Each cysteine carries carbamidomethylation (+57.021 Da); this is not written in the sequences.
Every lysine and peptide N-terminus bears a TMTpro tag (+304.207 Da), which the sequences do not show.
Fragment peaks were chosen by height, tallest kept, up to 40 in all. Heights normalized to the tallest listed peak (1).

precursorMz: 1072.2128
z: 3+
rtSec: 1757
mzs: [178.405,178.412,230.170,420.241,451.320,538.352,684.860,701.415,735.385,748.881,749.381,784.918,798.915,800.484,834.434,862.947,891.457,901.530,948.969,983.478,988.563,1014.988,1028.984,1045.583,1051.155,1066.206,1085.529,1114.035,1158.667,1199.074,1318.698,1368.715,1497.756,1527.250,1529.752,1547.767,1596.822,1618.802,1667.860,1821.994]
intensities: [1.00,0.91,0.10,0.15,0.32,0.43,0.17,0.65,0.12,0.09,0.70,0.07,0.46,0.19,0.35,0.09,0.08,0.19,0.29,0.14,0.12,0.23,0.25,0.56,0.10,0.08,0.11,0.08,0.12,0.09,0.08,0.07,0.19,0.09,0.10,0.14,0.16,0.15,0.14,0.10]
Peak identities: 420.241 [b1], 451.320 [y1], 538.352 [y2], 684.860 [b6²⁺], 701.415 [y3], 749.381 [b7²⁺], 798.915 [b8²⁺], 800.484 [y4], 834.434 [b9²⁺], 862.947 [b10²⁺], 891.457 [b11²⁺], 901.530 [y5], 948.969 [b12²⁺], 988.563 [y6], 1028.984 [b13²⁺], 1045.583 [y7], 1066.206 [prec-H2O³⁺], 1085.529 [b14²⁺], 1114.035 [b15²⁺], 1158.667 [y8], 1199.074 [b17-H2O²⁺], 1318.698 [y9], 1368.715 [b6], 1497.756 [b7], 1529.752 [y12-H2O], 1547.767 [y12], 1596.822 [b8], 1618.802 [y13], 1667.860 [b9]
Top candidate: DKEEEEEVAGGDCIGSTVYSK - 99%
Chemical formula: C118[13C]21H223N27[15N]6O50S | Share of listed intensity explained: 69% | Bonds covered: 16 of 20 | Neutral mass: 3213.617 Da

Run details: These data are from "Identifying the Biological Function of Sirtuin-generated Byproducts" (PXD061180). Species sampled: Homo sapiens. Experimental condition: strain: HCT116; material: cell lysate; extract: soluble fraction after 48-58 °C heat gradient; multiplexed treatments: water control, O-acetyl-ADP-ribose, ADP-ribose, nicotinamide, NAD, AMP (1 mM each). Cleaved with trypsin. For these measurements the instrument was Orbitrap Fusion Lumos and fragmentation was done by HCD.